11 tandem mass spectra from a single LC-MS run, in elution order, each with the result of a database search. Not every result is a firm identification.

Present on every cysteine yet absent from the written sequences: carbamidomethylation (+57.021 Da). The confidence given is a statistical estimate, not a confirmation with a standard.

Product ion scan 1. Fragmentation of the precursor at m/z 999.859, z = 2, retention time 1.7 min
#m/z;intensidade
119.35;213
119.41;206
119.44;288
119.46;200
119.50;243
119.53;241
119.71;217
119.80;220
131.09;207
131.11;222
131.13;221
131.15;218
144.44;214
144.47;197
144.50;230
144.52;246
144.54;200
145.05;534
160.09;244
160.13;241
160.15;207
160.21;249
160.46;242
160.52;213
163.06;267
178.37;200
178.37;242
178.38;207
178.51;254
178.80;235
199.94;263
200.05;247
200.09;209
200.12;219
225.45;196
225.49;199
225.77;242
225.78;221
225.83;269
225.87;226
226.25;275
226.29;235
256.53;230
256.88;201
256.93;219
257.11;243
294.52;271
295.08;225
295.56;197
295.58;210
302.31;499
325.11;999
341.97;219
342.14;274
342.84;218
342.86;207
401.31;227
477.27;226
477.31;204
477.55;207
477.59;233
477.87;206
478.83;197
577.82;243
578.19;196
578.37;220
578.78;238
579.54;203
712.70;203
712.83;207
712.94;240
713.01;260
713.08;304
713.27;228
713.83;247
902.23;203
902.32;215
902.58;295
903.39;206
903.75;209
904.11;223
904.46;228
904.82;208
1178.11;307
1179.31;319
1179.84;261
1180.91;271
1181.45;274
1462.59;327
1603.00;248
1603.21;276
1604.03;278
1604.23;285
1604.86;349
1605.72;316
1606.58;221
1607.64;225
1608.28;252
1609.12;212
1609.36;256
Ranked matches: none found
Neutral mass: 1997.703 Da

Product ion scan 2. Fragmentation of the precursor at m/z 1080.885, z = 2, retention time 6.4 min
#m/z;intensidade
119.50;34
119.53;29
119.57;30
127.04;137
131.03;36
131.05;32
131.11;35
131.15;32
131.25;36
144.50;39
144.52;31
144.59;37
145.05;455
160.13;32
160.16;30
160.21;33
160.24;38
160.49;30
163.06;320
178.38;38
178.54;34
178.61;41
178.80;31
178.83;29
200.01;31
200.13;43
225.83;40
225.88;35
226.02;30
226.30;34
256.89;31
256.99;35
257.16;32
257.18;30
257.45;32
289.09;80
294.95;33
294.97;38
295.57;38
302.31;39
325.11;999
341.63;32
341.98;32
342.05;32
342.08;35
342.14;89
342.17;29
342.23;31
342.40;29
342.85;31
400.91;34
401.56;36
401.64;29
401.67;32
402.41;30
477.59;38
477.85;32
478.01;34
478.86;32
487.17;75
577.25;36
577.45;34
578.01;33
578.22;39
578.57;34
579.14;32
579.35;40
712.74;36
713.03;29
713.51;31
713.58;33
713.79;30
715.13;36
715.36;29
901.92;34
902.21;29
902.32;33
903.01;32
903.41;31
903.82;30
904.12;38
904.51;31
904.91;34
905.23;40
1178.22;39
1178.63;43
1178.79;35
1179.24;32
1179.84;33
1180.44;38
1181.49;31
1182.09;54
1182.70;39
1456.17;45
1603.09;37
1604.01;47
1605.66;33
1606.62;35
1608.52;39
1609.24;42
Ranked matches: unknown
Neutral mass: 2159.755 Da

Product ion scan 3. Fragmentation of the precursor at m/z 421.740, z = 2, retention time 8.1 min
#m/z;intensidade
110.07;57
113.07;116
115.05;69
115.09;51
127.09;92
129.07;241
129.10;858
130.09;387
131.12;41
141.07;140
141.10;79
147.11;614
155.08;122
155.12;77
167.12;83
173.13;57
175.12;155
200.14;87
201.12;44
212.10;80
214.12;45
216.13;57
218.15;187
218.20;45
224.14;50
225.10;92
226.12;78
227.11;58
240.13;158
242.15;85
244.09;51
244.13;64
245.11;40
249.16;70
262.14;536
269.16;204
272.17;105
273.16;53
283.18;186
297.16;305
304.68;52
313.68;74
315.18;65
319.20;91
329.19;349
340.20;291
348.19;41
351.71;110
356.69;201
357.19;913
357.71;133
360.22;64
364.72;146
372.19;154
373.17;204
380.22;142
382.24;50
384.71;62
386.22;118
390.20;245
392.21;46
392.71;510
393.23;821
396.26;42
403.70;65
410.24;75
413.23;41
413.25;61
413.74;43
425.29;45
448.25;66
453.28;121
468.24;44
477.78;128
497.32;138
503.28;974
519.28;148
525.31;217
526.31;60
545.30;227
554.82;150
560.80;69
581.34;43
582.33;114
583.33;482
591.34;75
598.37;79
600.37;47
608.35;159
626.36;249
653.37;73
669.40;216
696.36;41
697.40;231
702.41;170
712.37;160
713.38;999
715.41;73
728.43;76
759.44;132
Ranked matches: no peptide assigned
Neutral mass: 841.465 Da

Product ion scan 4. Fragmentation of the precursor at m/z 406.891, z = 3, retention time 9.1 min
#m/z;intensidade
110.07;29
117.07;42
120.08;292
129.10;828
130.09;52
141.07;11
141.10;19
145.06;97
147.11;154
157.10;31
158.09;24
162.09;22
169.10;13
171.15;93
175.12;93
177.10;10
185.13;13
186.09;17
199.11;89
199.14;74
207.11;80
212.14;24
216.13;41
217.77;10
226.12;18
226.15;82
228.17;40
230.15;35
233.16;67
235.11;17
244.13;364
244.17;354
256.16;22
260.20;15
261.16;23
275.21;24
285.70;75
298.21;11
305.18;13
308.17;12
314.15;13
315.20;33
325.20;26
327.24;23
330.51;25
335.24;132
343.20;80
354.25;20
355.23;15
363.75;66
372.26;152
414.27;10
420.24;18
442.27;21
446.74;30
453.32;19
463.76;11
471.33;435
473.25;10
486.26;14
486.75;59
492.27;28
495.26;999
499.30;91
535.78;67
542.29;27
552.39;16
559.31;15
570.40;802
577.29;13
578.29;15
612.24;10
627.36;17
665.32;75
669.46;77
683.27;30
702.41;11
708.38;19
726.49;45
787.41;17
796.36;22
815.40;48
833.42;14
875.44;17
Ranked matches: no confident match
Neutral mass: 1217.651 Da
Some peaks fit a peptide that may have been co-isolated: SGVVVKPK/2 at m/z 407.26, with 145.06 (b(2)); 147.11 (y(1)); 244.13 (b(3)); 244.17 (y(2)); 343.20 (b(4)); 372.26 (y(3)); 442.27 (b(5)); 471.33 (y(4)); 570.40 (y(5)); 669.46 (y(6)); 726.49 (y(7))

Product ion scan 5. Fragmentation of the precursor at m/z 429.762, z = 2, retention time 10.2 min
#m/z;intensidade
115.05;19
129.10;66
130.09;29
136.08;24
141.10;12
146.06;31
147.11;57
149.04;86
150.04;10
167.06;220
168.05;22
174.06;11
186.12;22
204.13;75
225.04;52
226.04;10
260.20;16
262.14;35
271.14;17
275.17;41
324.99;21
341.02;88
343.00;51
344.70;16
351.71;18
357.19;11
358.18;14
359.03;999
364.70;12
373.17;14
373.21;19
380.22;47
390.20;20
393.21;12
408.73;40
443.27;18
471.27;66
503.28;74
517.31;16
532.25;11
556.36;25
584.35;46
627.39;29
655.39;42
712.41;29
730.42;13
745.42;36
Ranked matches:
1. RSNIIAGK | 0.95
Neutral mass: 857.509 Da | Stretches of unproven order: S2-N3
What each peak is: 129.10 (y(1)-H2O); 130.09 (y(1)-NH3); 147.11 (y(1)); 186.12 (y(2)-H2O); 204.13 (y(2)); 275.17 (y(3)); 351.71 (y(7)(2+)); 358.18 (b(3)); 443.27 (a(4)); 471.27 (b(4)); 556.36 (a(5)); 584.35 (b(5)); 627.39 (a(6)); 655.39 (b(6)); 712.41 (b(7))

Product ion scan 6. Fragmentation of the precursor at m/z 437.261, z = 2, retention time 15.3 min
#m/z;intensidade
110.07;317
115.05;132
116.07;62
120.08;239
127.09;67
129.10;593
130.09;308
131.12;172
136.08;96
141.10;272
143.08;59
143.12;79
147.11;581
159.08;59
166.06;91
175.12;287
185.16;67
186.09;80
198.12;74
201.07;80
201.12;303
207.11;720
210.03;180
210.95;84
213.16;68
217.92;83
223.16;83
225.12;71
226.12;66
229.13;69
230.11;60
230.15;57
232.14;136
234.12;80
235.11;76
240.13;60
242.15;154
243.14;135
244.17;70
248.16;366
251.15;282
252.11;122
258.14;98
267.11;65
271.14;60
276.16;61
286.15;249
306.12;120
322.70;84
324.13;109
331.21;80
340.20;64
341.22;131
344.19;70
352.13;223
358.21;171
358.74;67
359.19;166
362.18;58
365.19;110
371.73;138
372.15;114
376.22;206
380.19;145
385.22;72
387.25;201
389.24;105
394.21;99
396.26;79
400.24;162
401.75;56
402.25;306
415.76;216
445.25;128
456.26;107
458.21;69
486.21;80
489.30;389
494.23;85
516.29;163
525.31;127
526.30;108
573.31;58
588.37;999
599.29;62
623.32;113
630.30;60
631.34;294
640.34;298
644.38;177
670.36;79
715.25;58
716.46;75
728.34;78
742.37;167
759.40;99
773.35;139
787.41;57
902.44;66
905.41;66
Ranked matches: unknown
Neutral mass: 872.507 Da
Some peaks fit a peptide that may have been co-isolated: SFNHLEK/2 at m/z 437.72, with 147.11 (y(1)); 235.11 (b(2)); 276.16 (y(2)); 389.24 (y(3)); 486.21 (b(4)); 526.30 (y(4)); 599.29 (b(5)); 640.34 (y(5)); 728.34 (b(6)); 787.41 (y(6))

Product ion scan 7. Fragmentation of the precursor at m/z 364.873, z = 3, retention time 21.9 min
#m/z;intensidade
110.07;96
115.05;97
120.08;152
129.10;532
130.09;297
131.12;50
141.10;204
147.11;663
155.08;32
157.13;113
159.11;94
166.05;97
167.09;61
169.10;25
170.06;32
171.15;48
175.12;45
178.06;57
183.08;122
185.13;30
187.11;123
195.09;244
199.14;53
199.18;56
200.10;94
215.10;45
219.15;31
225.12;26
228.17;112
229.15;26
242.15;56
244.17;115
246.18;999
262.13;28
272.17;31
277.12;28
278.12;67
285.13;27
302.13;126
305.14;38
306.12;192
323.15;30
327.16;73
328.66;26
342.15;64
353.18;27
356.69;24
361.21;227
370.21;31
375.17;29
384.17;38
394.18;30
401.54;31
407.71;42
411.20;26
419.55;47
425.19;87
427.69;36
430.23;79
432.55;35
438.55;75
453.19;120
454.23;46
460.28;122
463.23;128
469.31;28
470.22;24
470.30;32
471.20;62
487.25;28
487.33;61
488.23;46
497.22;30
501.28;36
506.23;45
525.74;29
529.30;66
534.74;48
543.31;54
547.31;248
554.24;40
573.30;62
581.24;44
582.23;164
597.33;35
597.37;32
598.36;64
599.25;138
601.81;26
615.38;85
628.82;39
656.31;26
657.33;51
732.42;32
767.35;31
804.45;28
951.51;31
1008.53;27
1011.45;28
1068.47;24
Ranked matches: unidentified
Neutral mass: 1091.597 Da

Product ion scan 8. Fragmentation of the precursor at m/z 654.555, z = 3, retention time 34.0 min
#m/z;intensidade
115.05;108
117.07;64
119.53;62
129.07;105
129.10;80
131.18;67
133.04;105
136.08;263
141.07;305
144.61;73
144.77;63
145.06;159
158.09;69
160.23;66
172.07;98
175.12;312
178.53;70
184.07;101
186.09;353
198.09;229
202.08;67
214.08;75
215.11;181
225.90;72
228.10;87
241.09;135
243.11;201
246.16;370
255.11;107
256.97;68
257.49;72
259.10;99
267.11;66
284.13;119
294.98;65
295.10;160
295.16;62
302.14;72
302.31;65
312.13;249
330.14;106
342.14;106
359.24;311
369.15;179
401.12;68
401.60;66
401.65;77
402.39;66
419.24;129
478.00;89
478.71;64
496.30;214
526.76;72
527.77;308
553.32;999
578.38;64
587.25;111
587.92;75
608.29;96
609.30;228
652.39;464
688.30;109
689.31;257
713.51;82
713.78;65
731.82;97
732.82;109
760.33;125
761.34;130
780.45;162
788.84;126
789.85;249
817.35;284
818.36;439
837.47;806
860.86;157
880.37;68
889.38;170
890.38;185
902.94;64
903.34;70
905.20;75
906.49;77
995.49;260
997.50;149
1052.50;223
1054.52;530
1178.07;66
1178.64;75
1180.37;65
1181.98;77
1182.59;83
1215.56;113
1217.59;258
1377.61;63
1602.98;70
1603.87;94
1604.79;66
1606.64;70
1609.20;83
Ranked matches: unassigned
Neutral mass: 1960.643 Da

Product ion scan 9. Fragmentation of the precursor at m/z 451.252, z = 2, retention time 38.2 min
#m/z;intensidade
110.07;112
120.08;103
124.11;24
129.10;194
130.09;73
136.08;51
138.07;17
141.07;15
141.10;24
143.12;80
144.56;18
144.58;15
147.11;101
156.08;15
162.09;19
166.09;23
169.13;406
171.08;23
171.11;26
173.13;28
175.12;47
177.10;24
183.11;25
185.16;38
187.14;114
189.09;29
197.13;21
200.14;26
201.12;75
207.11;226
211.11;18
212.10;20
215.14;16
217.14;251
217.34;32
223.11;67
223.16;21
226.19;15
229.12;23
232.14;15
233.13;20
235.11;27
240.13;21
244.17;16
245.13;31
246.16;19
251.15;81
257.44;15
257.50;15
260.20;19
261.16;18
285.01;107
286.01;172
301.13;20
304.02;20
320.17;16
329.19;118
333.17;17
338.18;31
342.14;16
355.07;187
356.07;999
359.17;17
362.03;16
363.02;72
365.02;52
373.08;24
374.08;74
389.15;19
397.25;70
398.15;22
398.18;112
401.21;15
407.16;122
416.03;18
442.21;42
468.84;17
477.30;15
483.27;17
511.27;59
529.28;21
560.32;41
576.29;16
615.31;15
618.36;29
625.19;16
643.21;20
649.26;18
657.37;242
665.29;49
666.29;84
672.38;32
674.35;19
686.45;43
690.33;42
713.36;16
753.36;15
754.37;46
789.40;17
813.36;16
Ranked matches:
1. LMPYHLK | 0.70
Neutral mass: 900.489 Da
What each peak is: 110.07 (Imm-H); 129.10 (y(1)-H2O); 130.09 (y(1)-NH3); 136.08 (Imm-Y); 147.11 (y(1)); 217.14 (a(2)); 245.13 (b(2)); 260.20 (y(2)); 329.19 (y(5)(2+)); 397.25 (y(3)); 560.32 (y(4)); 657.37 (y(5))

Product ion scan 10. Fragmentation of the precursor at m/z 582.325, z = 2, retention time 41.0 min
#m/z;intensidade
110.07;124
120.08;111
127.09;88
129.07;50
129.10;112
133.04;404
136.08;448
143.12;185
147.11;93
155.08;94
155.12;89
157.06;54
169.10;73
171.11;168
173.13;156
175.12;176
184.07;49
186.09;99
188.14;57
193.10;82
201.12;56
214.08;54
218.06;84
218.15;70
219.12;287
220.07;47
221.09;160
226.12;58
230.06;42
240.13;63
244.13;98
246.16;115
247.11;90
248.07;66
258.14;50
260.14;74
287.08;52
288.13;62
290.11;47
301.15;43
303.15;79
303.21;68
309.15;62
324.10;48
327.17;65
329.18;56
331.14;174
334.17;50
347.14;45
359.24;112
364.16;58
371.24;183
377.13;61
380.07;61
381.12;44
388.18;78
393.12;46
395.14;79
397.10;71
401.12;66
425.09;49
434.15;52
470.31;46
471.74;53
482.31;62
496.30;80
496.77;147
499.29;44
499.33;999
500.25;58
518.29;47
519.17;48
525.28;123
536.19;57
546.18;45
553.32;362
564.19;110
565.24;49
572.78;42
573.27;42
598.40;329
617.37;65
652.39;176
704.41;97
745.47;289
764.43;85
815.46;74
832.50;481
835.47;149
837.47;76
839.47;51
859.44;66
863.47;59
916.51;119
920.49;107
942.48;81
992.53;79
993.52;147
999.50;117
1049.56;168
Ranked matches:
1. LGCSFVPVRK at M+1 | 0.90
Neutral mass: 1162.635 Da (M+1 peak) | Stretches of unproven order: P7-V8
What each peak is: 120.08 (Imm-F); 129.10 (y(1)-H2O); 133.04 (Imm-C(cam)); 143.12 (a(2)); 147.11 (y(1)); 171.11 (b(2)); 303.15 (a(3)); 303.21 (y(2)); 331.14 (b(3)); 334.17 (SFV internal); 377.13 (CSF-H2O internal); 395.14 (CSF internal); 482.31 (y(4)-NH3); 496.77 (y(8)(2+)); 499.33 (y(4)); 500.25 (b(9)-NH3(2+)); 525.28 (y(9)(2+)); 565.24 (b(5)); 598.40 (y(5)); 745.47 (y(6)); 832.50 (y(7)); 992.53 (y(8)); 999.50 (b(9)-NH3); 1049.56 (y(9))

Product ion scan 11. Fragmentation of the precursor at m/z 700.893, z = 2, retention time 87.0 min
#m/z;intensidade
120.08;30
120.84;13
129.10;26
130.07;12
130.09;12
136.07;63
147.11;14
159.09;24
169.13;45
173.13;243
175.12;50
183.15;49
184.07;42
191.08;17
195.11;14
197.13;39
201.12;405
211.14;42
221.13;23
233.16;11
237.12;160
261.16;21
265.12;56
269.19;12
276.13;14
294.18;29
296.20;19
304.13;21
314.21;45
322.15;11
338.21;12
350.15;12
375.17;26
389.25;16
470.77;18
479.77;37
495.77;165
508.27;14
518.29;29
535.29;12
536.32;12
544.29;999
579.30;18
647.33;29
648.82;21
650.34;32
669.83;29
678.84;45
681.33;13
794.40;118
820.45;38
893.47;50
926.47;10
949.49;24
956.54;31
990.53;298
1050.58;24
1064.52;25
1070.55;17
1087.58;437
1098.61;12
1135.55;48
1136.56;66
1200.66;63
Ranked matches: unassigned
Neutral mass: 1399.771 Da
Some peaks fit a peptide that may have been co-isolated: TYADEGLAAFWR/2 at m/z 700.34, with 175.12 (y(1)); 265.12 (b(2)); 508.27 (y(3)); 579.30 (y(4)); 650.34 (y(5)); 820.45 (y(7)); 949.49 (y(8)); 1064.52 (y(9)); 1135.55 (y(10))

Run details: Organism: Phaffia rhodozyma. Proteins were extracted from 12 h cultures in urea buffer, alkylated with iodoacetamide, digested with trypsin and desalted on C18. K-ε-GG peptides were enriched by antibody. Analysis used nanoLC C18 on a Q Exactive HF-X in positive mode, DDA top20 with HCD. The sample: strain: CBS 6938; genotype: wild type; material: cells; time: 12 h culture; extract: K-ε-GG ubiquitin remnant peptide enrichment. Cleaved with trypsin. The measurements used Q Exactive HF-X as the mass spectrometer and HCD for fragmentation.